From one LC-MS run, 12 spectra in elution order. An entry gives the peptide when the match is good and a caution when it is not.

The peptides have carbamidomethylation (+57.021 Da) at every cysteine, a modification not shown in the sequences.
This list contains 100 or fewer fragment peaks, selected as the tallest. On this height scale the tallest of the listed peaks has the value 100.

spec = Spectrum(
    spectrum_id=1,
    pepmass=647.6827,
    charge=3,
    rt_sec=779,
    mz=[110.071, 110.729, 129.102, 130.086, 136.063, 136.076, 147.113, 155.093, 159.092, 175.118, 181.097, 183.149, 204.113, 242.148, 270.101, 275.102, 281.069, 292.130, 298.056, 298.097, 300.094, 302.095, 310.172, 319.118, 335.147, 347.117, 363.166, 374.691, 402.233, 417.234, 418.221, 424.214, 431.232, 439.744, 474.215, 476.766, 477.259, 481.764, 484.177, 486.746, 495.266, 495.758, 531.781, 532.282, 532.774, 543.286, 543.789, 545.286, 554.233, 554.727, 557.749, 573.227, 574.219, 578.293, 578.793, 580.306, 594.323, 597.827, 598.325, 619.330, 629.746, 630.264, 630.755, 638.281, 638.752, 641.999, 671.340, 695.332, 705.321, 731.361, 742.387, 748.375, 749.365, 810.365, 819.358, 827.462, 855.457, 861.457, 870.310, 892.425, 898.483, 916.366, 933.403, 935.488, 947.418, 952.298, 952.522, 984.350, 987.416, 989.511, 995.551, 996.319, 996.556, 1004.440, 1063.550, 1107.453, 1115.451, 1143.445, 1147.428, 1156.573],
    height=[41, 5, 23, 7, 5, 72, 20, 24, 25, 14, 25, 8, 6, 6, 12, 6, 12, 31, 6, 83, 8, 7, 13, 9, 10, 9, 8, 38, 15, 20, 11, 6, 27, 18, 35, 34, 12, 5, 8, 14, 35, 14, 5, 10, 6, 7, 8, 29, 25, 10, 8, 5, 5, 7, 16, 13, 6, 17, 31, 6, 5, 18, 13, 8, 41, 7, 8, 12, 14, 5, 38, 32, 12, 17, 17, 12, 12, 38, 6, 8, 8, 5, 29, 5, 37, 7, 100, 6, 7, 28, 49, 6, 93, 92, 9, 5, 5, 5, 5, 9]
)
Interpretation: no reliable match
Precursor neutral mass: 1940.026 Da

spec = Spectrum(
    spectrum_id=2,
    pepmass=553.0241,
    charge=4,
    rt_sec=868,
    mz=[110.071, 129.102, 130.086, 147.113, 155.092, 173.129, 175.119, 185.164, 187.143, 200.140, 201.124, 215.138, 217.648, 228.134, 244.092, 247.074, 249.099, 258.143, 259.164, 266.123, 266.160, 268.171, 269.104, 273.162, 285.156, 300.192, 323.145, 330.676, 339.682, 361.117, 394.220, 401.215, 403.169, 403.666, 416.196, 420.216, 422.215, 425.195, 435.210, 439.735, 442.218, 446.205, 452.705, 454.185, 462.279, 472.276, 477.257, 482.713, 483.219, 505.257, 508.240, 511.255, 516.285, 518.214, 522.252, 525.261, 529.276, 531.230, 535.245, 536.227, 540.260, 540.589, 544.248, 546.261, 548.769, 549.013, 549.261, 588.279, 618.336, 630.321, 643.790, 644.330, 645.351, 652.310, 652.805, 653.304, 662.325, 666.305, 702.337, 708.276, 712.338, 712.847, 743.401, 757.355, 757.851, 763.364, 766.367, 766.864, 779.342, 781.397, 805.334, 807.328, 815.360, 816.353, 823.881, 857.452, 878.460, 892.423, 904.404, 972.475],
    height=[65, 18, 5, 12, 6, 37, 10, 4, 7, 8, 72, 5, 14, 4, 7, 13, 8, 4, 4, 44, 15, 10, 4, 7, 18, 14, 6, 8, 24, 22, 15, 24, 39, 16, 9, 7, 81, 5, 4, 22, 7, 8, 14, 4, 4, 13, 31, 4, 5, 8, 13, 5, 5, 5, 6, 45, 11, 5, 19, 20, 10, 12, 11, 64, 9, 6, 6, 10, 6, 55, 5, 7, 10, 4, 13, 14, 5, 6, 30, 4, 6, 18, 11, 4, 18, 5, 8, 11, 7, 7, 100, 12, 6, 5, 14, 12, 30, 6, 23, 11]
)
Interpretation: HKPVTN[Deamidated]QVECHPYLTQEK (prob. 0.98)
Modified residues: deamidation on N6; Explained intensity: 26%; Cleavages seen: 12 of 17; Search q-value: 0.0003; Precursor neutral mass: 2208.067 Da
Matched peaks: 110.071 = imm(H), 878.460 = y7, 702.337 = y11^2, 339.682 = b6^2, 439.735 = y7^2, 129.102 = y1-H2O, 757.851 = y12-NH3^2, 266.160 = b2, 653.304 = y10^2 isotope, 823.881 = y13^2, 652.805 = y10^2, 147.113 = y1, 766.864 = y12^2 isotope, 972.475 = y16^2, 588.279 = y9^2, 548.769 = parent-NH3^4, 330.676 = b6-H2O^2, 766.367 = y12^2, 505.257 = y4, 781.397 = y6, 273.162 = b5-H2O^2, 618.336 = y5, 815.360 = y13-NH3^2, 666.305 = b11^2, 643.790 = y10-H2O^2, 130.086 = y1-NH3, 511.255 = y12^3, 757.355 = y12-H2O^2, 462.279 = b4, 258.143 = y2-H2O

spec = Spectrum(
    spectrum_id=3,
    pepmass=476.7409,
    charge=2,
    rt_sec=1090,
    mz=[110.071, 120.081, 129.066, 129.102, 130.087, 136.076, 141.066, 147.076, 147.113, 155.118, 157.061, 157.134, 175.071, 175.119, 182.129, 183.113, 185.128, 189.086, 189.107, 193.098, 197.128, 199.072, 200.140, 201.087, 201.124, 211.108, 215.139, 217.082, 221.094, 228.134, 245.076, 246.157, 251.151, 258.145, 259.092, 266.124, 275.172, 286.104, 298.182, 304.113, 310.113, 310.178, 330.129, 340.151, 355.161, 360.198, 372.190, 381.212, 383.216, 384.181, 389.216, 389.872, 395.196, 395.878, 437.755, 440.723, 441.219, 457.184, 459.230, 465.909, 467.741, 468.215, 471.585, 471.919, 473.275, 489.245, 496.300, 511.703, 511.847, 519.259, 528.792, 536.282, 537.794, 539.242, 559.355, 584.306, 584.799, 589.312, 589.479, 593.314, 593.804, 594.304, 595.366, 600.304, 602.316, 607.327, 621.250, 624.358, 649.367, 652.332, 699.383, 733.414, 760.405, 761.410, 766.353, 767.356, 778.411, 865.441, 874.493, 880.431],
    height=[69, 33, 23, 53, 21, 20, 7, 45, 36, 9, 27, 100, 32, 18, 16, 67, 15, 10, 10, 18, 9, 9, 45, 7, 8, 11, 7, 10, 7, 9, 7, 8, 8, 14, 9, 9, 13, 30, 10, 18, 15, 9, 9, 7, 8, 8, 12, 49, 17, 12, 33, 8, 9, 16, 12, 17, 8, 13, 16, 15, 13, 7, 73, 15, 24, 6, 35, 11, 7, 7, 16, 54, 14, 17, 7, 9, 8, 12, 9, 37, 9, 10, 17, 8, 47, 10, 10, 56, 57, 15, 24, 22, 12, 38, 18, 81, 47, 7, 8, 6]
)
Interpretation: SSELFNQK (prob. 0.99)
Modified residues: none; Explained intensity: 27%; Cleavages seen: 7 of 7; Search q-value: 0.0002; Precursor neutral mass: 951.467 Da; Termini: one end was not made by the enzyme
Matched peaks: 649.367 = y5, 536.282 = y4, 129.102 = y1-H2O, 778.411 = y6, 147.076 = a2, 147.113 = y1, 389.216 = y3, 120.081 = imm(F), 175.071 = b2, 286.104 = b3-H2O, 157.061 = b2-H2O, 130.087 = y1-NH3, 304.113 = b3, 258.145 = y2-NH3, 275.172 = y2, 760.405 = y6-H2O, 372.190 = y3-NH3, 865.441 = y7, 519.259 = y4-NH3

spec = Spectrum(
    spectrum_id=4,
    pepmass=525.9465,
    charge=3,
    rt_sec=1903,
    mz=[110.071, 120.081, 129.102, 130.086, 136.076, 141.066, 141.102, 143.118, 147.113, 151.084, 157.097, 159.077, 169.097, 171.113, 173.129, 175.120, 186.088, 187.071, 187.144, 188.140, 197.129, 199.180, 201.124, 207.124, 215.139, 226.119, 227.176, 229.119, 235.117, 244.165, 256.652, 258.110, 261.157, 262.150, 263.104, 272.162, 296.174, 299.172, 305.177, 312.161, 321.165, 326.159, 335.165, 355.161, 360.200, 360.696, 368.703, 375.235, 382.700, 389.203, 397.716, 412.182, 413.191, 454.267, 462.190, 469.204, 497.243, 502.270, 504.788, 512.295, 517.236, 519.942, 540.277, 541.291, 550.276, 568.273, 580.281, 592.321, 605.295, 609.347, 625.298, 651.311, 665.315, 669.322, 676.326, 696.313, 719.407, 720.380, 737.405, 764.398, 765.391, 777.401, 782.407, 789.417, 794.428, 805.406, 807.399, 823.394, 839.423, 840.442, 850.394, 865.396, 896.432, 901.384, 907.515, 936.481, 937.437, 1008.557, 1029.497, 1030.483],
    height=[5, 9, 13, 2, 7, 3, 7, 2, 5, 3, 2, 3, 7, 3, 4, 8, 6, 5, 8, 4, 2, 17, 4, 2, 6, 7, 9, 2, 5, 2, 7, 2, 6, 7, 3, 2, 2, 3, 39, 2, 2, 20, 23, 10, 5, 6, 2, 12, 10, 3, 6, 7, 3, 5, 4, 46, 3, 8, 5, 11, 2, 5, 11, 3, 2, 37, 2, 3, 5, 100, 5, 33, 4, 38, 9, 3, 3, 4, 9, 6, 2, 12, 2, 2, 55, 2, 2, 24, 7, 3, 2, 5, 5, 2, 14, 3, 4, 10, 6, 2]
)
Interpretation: [Delta:H(2)C(2)]-AGGEAGVTLGQPHLSR (prob. 0.85)
Modified residues: an acetaldehyde adduct on the N-terminus; Explained intensity: 68%; Cleavages seen: 11 of 15; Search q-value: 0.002; Precursor neutral mass: 1574.818 Da
Matched peaks: 609.347 = y5, 794.428 = y7, 469.204 = b6, 305.177 = y5^2, 669.322 = b8, 568.273 = b7, 651.311 = b8-H2O, 907.515 = y8, 129.102 = internal-GV-CO, 777.401 = y7-NH3, 375.235 = y3, 540.277 = a7, 512.295 = y4, 1008.557 = y9, 737.405 = y6, 187.144 = internal-TL-CO, 175.120 = y1, 262.150 = y2, 256.652 = y4^2, 839.423 = b10, 412.182 = b5, 226.119 = internal-QP, 397.716 = y7^2, 215.139 = internal-TL, 186.088 = internal-GQ, 764.398 = b9-H2O, 360.696 = y6-NH3^2, 360.200 = y6-H2O^2, 454.267 = y8^2, 504.788 = y9^2, 235.117 = internal-PH, 187.071 = internal-GE, 519.942 = parent-H2O^3, 110.071 = imm(H), 201.124 = internal-VT, 173.129 = internal-VT-CO, 720.380 = y6-NH3, 389.203 = y7-NH3^2, 171.113 = internal-LG, 592.321 = y5-NH3, 299.172 = internal-LGQ, 159.077 = internal-GE-CO, 719.407 = y6-H2O, 782.407 = b9, 157.097 = internal-GV, 143.118 = internal-LG-CO, 197.129 = internal-TL-H2O, 207.124 = internal-PH-CO, 272.162 = internal-TLG, 258.110 = internal-GEA, 296.174 = y5-H2O^2

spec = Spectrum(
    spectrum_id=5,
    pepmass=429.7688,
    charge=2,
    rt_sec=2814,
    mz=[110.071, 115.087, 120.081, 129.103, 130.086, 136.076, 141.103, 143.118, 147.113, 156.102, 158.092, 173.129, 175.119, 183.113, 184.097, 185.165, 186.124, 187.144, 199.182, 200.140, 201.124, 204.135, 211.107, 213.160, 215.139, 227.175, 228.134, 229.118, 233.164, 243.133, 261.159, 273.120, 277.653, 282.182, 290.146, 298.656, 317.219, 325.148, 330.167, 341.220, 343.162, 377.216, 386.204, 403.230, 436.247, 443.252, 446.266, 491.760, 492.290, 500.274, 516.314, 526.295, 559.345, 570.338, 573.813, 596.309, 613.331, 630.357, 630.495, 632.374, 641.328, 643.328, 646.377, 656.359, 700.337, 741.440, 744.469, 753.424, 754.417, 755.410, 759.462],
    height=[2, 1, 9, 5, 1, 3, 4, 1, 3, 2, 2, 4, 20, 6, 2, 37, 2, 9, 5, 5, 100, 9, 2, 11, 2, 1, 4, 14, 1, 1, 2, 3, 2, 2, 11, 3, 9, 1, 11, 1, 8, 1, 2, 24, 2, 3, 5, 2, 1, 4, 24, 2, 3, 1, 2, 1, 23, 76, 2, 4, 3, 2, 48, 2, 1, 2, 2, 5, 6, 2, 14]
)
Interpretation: VLSLEIGK (prob. 0.99)
Modified residues: none; Explained intensity: 28%; Cleavages seen: 7 of 7; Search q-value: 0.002; Precursor neutral mass: 857.523 Da; Termini: one end was not made by the enzyme
Matched peaks: 646.377 = y6, 185.165 = a2, 759.462 = y7, 213.160 = b2, 330.167 = internal-SLE, 317.219 = y3, 204.135 = y2, 446.266 = y4, 129.103 = y1-H2O, 559.345 = y5, 147.113 = y1, 443.252 = internal-LSLE, 186.124 = y2-H2O, 282.182 = b3-H2O, 130.086 = y1-NH3

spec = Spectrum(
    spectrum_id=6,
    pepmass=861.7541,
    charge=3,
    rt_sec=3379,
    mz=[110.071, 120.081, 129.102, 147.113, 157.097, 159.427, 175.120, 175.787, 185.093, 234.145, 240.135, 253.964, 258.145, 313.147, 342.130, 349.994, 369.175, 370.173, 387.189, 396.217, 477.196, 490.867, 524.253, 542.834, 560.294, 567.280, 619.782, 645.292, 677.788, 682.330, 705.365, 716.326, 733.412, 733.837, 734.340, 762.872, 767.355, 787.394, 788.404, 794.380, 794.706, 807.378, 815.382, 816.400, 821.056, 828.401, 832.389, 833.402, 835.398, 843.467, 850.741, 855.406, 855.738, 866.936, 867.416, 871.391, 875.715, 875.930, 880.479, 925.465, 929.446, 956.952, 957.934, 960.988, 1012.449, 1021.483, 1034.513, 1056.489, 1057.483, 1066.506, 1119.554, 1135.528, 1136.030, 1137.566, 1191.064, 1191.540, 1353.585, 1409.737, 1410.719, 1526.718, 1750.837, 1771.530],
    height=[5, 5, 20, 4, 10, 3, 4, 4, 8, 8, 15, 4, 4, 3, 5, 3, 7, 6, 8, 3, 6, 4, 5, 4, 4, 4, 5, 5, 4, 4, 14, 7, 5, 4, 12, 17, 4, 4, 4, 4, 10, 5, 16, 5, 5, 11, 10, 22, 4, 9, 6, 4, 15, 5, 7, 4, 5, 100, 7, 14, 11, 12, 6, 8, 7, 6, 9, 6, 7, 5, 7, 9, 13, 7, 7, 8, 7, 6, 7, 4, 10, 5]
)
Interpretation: EKEEFAVPEN[Deamidated]SSVQQFKEEISK (prob. 0.90)
Modified residues: deamidation on N10; Explained intensity: 56%; Cleavages seen: 12 of 21; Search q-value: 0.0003; Precursor neutral mass: 2582.240 Da
Matched peaks: 875.930 = y15^2, 833.402 = b7, 129.102 = y1-H2O, 762.872 = y13^2, 815.382 = b7-H2O, 240.135 = b2-H2O, 855.738 = parent-H2O^3, 925.465 = y16^2, 705.365 = y12^2, 734.340 = b6, 1750.837 = y15, 1034.513 = y18^2, 185.093 = b3-H2O^2, 387.189 = b3, 234.145 = y2, 960.988 = y17^2, 369.175 = b3-H2O, 867.416 = y15-NH3^2, 1119.554 = y9-NH3, 716.326 = b6-H2O, 880.479 = y7, 1409.737 = y12, 477.196 = internal-EEFA, 733.412 = y6, 342.130 = internal-PEN[Deamidated], 645.292 = b5-H2O, 866.936 = y15-H2O^2, 120.081 = imm(F), 560.294 = y9-NH3^2, 147.113 = y1, 258.145 = b2

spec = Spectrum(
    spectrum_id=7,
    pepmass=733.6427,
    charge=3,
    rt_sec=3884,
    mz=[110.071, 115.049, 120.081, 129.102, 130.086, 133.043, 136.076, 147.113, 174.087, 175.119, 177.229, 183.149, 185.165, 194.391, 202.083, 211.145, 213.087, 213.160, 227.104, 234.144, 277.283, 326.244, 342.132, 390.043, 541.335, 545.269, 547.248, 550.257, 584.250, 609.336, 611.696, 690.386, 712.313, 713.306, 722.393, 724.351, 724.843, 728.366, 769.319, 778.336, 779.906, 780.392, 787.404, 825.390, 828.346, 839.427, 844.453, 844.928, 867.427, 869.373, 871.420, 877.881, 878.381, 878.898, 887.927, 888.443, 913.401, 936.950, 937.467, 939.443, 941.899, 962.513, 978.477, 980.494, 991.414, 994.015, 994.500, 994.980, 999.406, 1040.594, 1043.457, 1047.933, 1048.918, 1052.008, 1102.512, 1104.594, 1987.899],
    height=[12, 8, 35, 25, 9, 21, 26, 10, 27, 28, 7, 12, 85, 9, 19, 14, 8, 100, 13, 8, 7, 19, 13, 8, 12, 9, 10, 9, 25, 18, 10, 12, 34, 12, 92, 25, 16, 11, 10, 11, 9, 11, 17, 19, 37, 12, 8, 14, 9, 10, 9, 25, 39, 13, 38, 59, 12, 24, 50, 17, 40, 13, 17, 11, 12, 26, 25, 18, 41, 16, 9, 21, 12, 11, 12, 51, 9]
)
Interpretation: NSDGAVTWDEYNIQMYDR with a sodium ion in place of a proton (+21.982 Da) (unlocalised) (prob. 0.90)
Precursor neutral mass: 2197.906 Da
Matched peaks: 999.406 = y16^2, 941.899 = y15^2, 878.381 = y13^2 isotope, 828.346 = y12^2, 712.313 = y5, 175.119 = y1, 174.087 = a2, 136.076 = imm(Y), 584.250 = y4, 877.881 = y13^2, 825.390 = y6, 202.083 = b2, 939.443 = y7, 913.401 = y14^2, 1102.512 = y8, 869.373 = y13-NH3^2, 769.319 = y11-NH3^2

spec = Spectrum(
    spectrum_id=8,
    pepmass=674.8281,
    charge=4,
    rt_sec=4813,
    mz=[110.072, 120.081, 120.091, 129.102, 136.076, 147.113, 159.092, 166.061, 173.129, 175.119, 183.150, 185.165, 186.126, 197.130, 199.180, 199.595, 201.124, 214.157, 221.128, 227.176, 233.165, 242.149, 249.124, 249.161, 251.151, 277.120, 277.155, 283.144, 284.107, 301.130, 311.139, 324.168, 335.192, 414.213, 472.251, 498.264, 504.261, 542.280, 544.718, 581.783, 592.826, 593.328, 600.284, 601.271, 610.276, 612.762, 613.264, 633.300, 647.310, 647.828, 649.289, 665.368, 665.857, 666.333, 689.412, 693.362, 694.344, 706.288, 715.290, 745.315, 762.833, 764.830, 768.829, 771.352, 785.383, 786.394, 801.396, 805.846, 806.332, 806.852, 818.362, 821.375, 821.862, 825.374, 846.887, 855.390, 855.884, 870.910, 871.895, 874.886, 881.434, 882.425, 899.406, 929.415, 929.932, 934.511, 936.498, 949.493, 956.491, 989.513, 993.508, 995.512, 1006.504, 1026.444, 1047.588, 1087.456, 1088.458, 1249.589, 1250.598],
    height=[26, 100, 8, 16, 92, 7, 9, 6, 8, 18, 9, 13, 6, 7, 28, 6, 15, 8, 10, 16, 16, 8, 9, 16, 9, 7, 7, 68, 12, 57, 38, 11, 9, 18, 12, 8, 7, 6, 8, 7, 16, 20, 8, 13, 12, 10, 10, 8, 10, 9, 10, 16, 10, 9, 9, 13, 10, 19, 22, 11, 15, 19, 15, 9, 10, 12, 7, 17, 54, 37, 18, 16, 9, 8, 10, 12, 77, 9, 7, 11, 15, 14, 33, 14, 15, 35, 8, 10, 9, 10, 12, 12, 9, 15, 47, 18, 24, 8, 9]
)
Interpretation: ILEDLDSLGVLVCYMHNHN[Deamidated]HSTK (prob. 0.50); else ILEDLDSLGVLVCYMHN[Deamidated]HNHSTK (prob. 0.35)
The peaks do not settle the modification site.
Precursor neutral mass: 2695.283 Da
Matched peaks for the leading candidate: 136.076 = imm(Y), 899.406 = y15^2, 199.180 = a2, 110.072 = imm(H), 1088.458 = y9-H2O, 715.290 = y11^2, 764.830 = y12^2, 706.288 = y11-H2O^2, 821.375 = y13^2, 227.176 = b2, 129.102 = y1-H2O, 472.251 = y4, 786.394 = b7, 956.491 = b9, 159.092 = y3-H2O^2, 335.192 = y3, 870.910 = y14^2, 147.113 = y1

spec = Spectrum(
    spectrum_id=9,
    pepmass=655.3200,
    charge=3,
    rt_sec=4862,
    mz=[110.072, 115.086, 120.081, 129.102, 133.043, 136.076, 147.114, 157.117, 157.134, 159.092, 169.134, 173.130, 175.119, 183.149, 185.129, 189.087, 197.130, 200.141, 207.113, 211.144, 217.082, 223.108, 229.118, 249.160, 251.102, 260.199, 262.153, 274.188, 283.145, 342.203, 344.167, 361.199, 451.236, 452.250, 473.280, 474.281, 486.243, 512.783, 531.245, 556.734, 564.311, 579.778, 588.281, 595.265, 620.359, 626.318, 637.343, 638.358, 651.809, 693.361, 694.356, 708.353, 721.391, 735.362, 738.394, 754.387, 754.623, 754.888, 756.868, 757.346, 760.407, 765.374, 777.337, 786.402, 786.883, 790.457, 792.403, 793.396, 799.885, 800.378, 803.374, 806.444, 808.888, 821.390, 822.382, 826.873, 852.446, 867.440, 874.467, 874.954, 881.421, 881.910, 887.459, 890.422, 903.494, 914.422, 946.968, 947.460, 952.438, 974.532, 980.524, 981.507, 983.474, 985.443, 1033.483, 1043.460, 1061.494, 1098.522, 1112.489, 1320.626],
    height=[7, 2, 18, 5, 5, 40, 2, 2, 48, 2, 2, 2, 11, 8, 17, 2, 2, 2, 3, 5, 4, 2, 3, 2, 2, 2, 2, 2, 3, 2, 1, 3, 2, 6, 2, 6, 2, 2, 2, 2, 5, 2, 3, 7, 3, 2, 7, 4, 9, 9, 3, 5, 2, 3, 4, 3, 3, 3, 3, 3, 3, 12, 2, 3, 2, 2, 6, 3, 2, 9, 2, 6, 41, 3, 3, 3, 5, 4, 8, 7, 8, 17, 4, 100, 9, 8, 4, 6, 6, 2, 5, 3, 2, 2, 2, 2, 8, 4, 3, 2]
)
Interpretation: ALYSNILGEENTYLWR, carrying a sodium ion in place of a proton (+21.982 Da) at an undetermined site (prob. 0.90)
Precursor neutral mass: 1962.938 Da
Matched peaks: 890.422 = y14^2, 157.134 = a2, 808.888 = y13^2, 136.076 = imm(Y), 185.129 = b2, 881.910 = y14-NH3^2, 765.374 = y12^2, 175.119 = y1, 651.809 = y10^2, 800.378 = y13-NH3^2, 881.421 = y14-H2O^2, 637.343 = y4, 595.265 = y9^2, 474.281 = y3, 852.446 = y6, 708.353 = y11^2, 738.394 = y5, 946.968 = y15^2, 361.199 = y2, 756.868 = y12-NH3^2, 223.108 = internal-YS-CO, 251.102 = internal-YS, 983.474 = b9, 799.885 = y13-H2O^2, 159.092 = imm(W), 344.167 = y2-NH3

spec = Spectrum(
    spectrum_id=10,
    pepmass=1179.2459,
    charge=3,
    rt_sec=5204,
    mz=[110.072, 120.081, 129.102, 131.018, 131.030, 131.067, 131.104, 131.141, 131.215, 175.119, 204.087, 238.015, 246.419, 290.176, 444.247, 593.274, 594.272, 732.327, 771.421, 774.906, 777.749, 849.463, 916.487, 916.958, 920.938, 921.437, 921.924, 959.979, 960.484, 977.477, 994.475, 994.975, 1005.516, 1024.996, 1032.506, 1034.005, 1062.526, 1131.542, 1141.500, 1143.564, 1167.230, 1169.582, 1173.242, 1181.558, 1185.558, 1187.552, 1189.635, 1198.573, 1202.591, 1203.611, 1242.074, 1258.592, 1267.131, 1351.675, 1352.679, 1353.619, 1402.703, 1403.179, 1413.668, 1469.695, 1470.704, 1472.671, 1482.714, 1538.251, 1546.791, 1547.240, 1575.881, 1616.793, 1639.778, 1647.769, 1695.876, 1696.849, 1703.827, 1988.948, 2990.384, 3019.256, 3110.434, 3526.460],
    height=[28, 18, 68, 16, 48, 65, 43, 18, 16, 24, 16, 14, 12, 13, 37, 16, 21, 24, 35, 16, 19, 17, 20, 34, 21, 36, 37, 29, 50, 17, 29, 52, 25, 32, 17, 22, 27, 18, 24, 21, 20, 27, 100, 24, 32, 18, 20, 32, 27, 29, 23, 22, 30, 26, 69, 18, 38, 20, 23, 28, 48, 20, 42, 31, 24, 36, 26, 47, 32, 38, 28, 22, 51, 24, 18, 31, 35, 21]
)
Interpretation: KLSDQCTGLQ[Deamidated]GFLVFHSFGGGTGSGFTSLLMER (prob. 0.80)
Precursor neutral mass: 3534.716 Da
Matched peaks: 1173.242 = parent-H2O^3, 994.975 = y19^2 isotope, 1703.827 = y17, 960.484 = b17^2, 1470.704 = y15 isotope, 1616.793 = y16, 1482.714 = y28^2, 1402.703 = y27^2, 1647.769 = y31^2, 444.247 = b4, 921.437 = y18^2 isotope, 916.958 = b16^2, 1198.573 = b23^2, 1024.996 = b18-H2O^2, 1538.251 = y29-NH3^2, 1267.131 = y24^2, 994.475 = y19^2, 1469.695 = y15, 110.072 = imm(H), 1062.526 = b19^2, 1202.591 = y23^2, 175.119 = y1, 732.327 = b6, 1242.074 = b24^2, 1258.592 = y24-NH3^2, 1034.005 = b18^2, 920.938 = y18^2, 120.081 = imm(F), 849.463 = y7

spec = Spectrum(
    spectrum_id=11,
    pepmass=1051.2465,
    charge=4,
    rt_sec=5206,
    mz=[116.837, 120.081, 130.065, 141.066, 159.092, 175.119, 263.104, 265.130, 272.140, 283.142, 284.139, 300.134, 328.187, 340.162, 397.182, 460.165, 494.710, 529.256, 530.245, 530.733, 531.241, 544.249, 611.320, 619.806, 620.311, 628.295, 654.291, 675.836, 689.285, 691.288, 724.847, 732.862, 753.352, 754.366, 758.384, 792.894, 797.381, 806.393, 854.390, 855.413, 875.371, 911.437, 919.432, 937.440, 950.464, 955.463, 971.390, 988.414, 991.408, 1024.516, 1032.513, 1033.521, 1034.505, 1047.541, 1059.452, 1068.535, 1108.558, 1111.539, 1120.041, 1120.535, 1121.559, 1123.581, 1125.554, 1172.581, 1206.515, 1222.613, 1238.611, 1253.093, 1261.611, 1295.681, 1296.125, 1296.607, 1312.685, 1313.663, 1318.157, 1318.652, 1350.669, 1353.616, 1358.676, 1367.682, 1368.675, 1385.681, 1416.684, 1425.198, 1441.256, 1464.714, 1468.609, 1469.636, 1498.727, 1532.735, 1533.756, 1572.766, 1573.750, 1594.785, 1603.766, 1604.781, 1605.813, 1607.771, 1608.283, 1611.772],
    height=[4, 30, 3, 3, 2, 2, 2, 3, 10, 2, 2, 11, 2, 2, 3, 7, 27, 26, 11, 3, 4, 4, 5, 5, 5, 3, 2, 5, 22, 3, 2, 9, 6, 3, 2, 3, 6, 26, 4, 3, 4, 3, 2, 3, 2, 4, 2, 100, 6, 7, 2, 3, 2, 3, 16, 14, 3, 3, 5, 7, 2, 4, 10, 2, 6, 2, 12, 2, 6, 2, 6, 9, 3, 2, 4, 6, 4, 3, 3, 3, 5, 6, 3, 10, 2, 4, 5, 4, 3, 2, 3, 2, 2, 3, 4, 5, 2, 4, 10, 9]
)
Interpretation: ESVNSHVTTLGPQNFPASDKEPWLVDFFAP[Oxidation]WCPPCR (prob. 0.85)
Modified residues: oxidation on P30; Explained intensity: 73%; Cleavages seen: 22 of 35; Precursor neutral mass: 4200.957 Da
Matched peaks: 988.414 = y7, 120.081 = imm(F), 494.710 = y7^2, 806.393 = b15^2, 529.256 = y4, 689.285 = y5, 1059.452 = y8, 1068.535 = b10, 300.134 = internal-P[Oxidation]W, 1125.554 = b11, 1425.198 = b26^2, 272.140 = internal-P[Oxidation]W-CO, 1608.283 = b29^2 isotope, 1611.772 = b15, 732.862 = b14^2, 460.165 = internal-P[Oxidation]WC, 1120.535 = b21^2 isotope, 1318.652 = b24^2 isotope, 753.352 = b7, 797.381 = b15-H2O^2, 1261.611 = b23^2, 1206.515 = y9, 1468.609 = y11, 675.836 = b13^2, 611.320 = internal-PWLVD, 1120.041 = b21^2, 854.390 = b8, 1607.771 = b29^2, 955.463 = b9, 1350.669 = b13, 875.371 = y6, 1318.157 = b24^2, 1464.714 = b14, 1367.682 = b25^2, 265.130 = y4^2, 1498.727 = b27^2, 1358.676 = b25-H2O^2, 937.440 = b9-H2O, 397.182 = internal-GPQN, 1416.684 = b26-NH3^2, 628.295 = internal-PASDKE, 1111.539 = b21-NH3^2, 950.464 = b26^3, 283.142 = internal-GPQ, 284.139 = internal-PW, 263.104 = internal-DF, 758.384 = internal-PWLVDF, 1222.613 = b12, 1253.093 = b23-NH3^2, 340.162 = internal-PQN, 159.092 = imm(W), 328.187 = internal-LVD, 175.119 = y1, 971.390 = y7-NH3, 654.291 = b6

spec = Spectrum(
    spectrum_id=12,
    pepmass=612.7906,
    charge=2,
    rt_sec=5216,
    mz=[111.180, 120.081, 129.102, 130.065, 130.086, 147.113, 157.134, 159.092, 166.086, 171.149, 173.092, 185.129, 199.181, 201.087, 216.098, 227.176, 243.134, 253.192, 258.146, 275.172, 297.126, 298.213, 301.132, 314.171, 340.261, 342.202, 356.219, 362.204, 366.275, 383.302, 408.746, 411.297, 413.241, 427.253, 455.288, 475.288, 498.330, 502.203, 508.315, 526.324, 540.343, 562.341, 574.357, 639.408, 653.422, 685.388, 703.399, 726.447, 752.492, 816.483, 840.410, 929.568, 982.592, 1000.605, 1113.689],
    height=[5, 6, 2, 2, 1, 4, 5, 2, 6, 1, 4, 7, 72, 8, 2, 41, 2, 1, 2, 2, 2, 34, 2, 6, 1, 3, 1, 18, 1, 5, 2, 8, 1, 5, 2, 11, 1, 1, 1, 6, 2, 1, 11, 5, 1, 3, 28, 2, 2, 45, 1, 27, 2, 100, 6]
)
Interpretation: AEILSNWNMF (prob. 0.70)
Precursor neutral mass: 1223.567 Da
Matched peaks: 201.087 = b2, 120.081 = imm(F), 166.086 = y1, 314.171 = b3, 427.253 = b4, 173.092 = a2, 159.092 = imm(W), 297.126 = y2

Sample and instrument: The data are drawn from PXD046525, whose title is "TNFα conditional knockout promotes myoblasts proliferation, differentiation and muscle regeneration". Organism(s): Mus musculus. Experimental condition: material: primary myoblasts; genotype: floxed control (Tnf flox); time: 2 days differentiation; extract: cytoplasmic protein fraction. Proteins were subjected to digestion with trypsin. MS2 spectra: HCD, acquired on Orbitrap Exploris 480.